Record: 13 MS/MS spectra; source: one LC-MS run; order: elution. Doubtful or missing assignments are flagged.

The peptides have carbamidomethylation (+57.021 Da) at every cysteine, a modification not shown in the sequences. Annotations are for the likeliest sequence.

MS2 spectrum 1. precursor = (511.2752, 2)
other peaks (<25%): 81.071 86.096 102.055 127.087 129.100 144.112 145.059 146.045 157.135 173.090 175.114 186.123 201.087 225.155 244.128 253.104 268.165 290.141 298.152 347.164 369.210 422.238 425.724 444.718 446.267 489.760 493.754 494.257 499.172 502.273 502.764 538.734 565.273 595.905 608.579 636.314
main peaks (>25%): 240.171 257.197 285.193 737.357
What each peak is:
mz,ion
290.141,y2
347.164,y3
565.273,y5
636.314,y6
737.357,y7
425.724,y8++
285.193,b2
268.165,b2-NH3
369.210,b3-NH3
144.112,a1
257.197,a2
502.273,precursor-H2O++
502.764,precursor-NH3++
173.090,internal TA
244.128,internal TAA
86.096,imm L/I
Assignment: K(carb)ITAAFGDR
Estimated probability: 85%
Other possibilities: none close
Theoretical neutral mass: 1020.5352 Da | Matched intensity: 55% | Protein match: NADH dehydrogenase (nuoH, I3R387) | Measured neutral mass: 1020.536 Da

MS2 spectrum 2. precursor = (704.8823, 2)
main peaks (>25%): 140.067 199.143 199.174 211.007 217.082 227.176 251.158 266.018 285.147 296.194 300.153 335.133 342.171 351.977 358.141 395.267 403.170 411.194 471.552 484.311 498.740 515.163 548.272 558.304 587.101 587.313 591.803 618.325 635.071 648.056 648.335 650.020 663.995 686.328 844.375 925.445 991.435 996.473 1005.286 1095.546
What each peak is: -
Assignment: unassigned
Measured neutral mass: 1407.750 Da

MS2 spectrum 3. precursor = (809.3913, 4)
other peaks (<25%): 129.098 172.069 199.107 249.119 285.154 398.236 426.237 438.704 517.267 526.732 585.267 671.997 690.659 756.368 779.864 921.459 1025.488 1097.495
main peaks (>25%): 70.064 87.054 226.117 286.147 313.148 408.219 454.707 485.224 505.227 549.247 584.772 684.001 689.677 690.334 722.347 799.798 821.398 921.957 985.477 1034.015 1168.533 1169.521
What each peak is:
mz,ion
517.267,y5
722.347,y14++
821.398,y16++
921.459,y18++
985.477,y19++
1034.015,y20++
689.677,y20+++
286.147,b2
485.224,b9++
1097.495,b11
549.247,b11++
1168.533,b12
584.772,b12++
1025.488,y20-NH3++
505.227,b10-NH3++
199.107,internal PT
226.117,internal PQ
313.148,internal PQS
426.237,internal PQSL
70.064,imm P
87.054,imm N
921.957,y18++ isotope
Assignment: ERPEQGTNGGAAPQSLPTPPSKN(deam)GMDVSPTGR
Estimated probability: 70%
Other possibilities: none close
Measured neutral mass: 3233.536 Da

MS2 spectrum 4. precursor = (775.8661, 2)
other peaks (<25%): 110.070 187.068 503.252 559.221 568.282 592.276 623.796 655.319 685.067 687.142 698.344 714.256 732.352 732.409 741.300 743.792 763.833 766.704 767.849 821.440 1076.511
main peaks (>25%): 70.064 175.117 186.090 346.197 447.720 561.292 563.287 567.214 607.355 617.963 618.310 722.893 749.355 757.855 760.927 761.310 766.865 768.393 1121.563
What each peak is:
mz,ion
175.117,y1
607.355,y5
821.440,y7
1121.563,y9
561.292,y9++
618.310,y10++
187.068,b2
567.214,b5
766.865,precursor-H2O++
110.070,imm H
Assignment: (fo)-TGENHYDVYVVAR
Estimated probability: 55%
Other possibilities: T(fo)GENHYDVYVVAR 30%
Too few site-determining ions to place the modification firmly.
Protein match: Cytochrome C oxidase subunit II (cbaB, I3R352) | Measured neutral mass: 1549.718 Da

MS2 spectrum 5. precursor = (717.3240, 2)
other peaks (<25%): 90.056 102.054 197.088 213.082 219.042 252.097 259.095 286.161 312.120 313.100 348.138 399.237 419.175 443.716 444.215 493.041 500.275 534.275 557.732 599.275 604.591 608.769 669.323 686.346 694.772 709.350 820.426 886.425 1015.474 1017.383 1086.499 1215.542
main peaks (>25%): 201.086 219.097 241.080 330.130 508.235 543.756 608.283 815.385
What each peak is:
mz,ion
90.056,y1
219.097,y2
348.138,y3
419.175,y4
399.237,b3
500.275,b4
686.346,b6
815.385,b7
886.425,b8
443.716,b8++
1015.474,b9
508.235,b9++
1086.499,b10
543.756,b10++
1215.542,b11
608.283,b11++
201.086,y2-H2O
330.130,y3-H2O
1017.383,y10-H2O
669.323,b6-NH3
599.275,b11-H2O++
102.054,imm E
Assignment: NK(carb)ITDAEAEAEEA
Estimated probability: 35%
Other possibilities: (carb)-NKITDAEAEAEEA 15%
Too few site-determining ions to place the modification firmly.
Measured neutral mass: 1432.633 Da

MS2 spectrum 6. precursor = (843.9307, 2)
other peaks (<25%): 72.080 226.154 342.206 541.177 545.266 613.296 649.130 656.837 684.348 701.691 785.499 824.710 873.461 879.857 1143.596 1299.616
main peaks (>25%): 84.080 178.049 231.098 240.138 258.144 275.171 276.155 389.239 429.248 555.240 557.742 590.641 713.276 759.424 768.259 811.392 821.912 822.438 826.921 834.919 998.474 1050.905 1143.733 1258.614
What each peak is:
mz,ion
276.155,y2
389.239,y3
759.424,y7
873.461,y8
1143.596,y11
1258.614,y12
258.144,b3
429.248,b4
240.138,b3-H2O
834.919,precursor-H2O++
72.080,imm V
84.080,imm K-NH3
Assignment: GTVK(carb)DGVNNAEAVIEK
Estimated probability: 40%
Other possibilities: none close
Measured neutral mass: 1685.847 Da

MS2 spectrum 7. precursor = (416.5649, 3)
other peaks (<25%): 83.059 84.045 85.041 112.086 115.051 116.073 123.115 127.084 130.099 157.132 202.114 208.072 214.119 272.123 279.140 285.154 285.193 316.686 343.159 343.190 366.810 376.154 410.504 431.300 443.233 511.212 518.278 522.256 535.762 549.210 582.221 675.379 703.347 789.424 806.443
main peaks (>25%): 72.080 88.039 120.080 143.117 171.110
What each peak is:
mz,ion
431.300,y3
806.443,y6
171.110,b2
343.159,b4
703.347,b7
675.379,y5-NH3
789.424,y6-NH3
143.117,a2
214.119,internal VN
272.123,internal VDG
72.080,imm V
88.039,imm D
120.080,imm F
Assignment: AVDGVNFNIKK(carb)
Estimated probability: 70%
Other possibilities: AVDGVNFNIK(carb)K 20%
Too few site-determining ions to place the modification firmly.
Measured neutral mass: 1246.673 Da

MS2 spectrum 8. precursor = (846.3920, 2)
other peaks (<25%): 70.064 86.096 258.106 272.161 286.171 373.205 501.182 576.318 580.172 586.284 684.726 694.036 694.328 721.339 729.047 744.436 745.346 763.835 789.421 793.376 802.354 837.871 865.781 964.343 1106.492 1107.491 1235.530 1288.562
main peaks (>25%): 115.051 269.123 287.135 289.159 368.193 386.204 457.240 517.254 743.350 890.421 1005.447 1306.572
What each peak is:
mz,ion
289.159,y2
517.254,y4
743.350,y6
890.421,y7
1005.447,y8
1106.492,y9
1235.530,y10
1306.572,y11
115.051,b1
287.135,b3
386.204,b4
457.240,b5
586.284,b6
802.354,b8
1288.562,y11-H2O
694.328,y12-H2O++
745.346,y13-NH3++
269.123,b3-H2O
368.193,b4-H2O
837.871,precursor-NH3++
272.161,internal ATV
70.064,imm P
1107.491,y9 isotope
Assignment: (carb)-AATVAETDFPEPMNR
Estimated probability: 90%
Other possibilities: none close
Theoretical neutral mass: 1690.7621 Da | Matched intensity: 76% | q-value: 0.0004 | Protein match: (2Fe-2S)-binding protein (fdx, I3R5R2) | Measured neutral mass: 1690.769 Da

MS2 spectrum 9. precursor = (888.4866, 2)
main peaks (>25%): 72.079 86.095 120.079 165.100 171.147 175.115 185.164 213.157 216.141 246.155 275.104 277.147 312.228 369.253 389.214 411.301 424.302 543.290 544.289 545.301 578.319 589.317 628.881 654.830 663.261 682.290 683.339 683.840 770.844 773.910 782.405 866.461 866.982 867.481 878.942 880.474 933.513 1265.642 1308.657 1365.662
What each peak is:
mz,ion
578.319,y5
933.513,y8
1308.657,y11
654.830,y11++
1365.662,y12
683.339,y12++
782.405,y14++
213.157,b2
312.228,b3
411.301,b4
773.910,y14-NH3++
185.164,a2
72.079,imm V
86.095,imm L/I
120.079,imm F
683.840,y12++ isotope
Assignment: VLVVGPDYPK(carb)SGVFQK
Estimated probability: 35%
Other possibilities: none close
Measured neutral mass: 1774.959 Da

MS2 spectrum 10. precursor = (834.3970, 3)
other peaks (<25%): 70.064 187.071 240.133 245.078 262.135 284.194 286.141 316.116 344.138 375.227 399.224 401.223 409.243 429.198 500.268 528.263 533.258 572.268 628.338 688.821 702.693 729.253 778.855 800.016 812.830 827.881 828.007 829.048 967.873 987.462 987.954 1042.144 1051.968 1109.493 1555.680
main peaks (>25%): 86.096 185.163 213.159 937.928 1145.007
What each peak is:
mz,ion
262.135,y2
375.227,y3
1555.680,y13
827.881,y14++
937.928,y16++
987.462,y17++
1051.968,y18++
1109.493,y19++
1145.007,y20++
213.159,b2
284.194,b3
399.224,b4
528.263,b5
185.163,a2
500.268,a5
187.071,internal AD
245.078,internal DE
70.064,imm P
86.096,imm L/I
Assignment: IVADEVGYVPLSEDTQQEMLDK plus a sodium ion in place of a proton (+21.982 Da), site not determined
Estimated probability: 40%
Other possibilities: none close
Measured neutral mass: 2500.169 Da

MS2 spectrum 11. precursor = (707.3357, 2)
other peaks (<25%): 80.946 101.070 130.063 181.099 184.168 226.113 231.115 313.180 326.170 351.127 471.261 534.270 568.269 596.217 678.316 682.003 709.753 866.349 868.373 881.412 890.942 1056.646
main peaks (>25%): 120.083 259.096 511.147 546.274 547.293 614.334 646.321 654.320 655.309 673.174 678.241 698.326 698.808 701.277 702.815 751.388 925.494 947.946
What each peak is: -
Assignment: unidentified
Measured neutral mass: 1412.657 Da

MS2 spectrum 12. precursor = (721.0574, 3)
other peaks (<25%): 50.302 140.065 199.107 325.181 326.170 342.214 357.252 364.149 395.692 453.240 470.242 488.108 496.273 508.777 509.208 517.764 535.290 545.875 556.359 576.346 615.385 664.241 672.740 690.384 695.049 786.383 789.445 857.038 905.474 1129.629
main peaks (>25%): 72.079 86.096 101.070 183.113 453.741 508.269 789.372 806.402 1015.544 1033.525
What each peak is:
mz,ion
690.384,y6
789.445,y7
1015.544,y9
508.269,y9++
806.402,b7
905.474,b8
453.240,b8++
1033.525,b9
789.372,b7-NH3
326.170,internal PEV
342.214,internal GK(carb)L
364.149,internal SFE
72.079,imm V
86.096,imm L/I
101.070,imm Q
Assignment: TGK(carb)LSFEVQLPEVDPAFIK
Estimated probability: 20%
Other possibilities: (carb)-TGKLSFEVQLPEVDPAFIK 10%
Too few site-determining ions to place the modification firmly.
Measured neutral mass: 2160.150 Da

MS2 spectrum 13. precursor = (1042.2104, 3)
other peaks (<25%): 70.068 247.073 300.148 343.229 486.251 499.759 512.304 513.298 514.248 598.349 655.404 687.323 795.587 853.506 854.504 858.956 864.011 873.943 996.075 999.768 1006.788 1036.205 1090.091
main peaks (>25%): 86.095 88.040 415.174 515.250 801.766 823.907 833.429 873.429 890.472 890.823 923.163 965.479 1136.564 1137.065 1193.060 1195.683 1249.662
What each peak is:
mz,ion
343.229,y3
655.404,y6
854.504,y8
1195.683,y11
598.349,y11++
1136.564,y22++
1249.662,y24++
923.163,y27+++
514.248,b5
853.506,b8
486.251,a5
1036.205,precursor-H2O+++
70.068,imm P
86.095,imm L/I
88.040,imm D
1137.065,y22++ isotope
Assignment: ELDVGILLPETGDLAAVGQPMIQAAQIPVK, carrying a calcium ion in place of two protons (+37.947 Da) at an undetermined site
Estimated probability: 40%
Other possibilities: none close
Measured neutral mass: 3123.609 Da

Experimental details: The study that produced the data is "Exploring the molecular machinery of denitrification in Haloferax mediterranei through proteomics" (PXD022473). Species sampled: Haloferax mediterranei ATCC 33500. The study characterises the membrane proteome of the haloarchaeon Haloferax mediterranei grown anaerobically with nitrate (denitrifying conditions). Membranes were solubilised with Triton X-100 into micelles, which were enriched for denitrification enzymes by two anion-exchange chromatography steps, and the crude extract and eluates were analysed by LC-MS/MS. Conditions of this sample: strain: R-4 (ATCC 33500); material: membrane fraction (detergent micelles); genotype: wild type; treatment: anaerobic with 50 mM nitrate (denitrifying); time: 6 days anaerobic incubation; medium: 20% salt water with 0.5% yeast extract; extract: Triton X-100 solubilised membrane proteins; method: reversed-phase peptide LC, positive ESI QTOF, Auto MS/MS. The proteins underwent trypsin digestion. The fragmentation method was CID.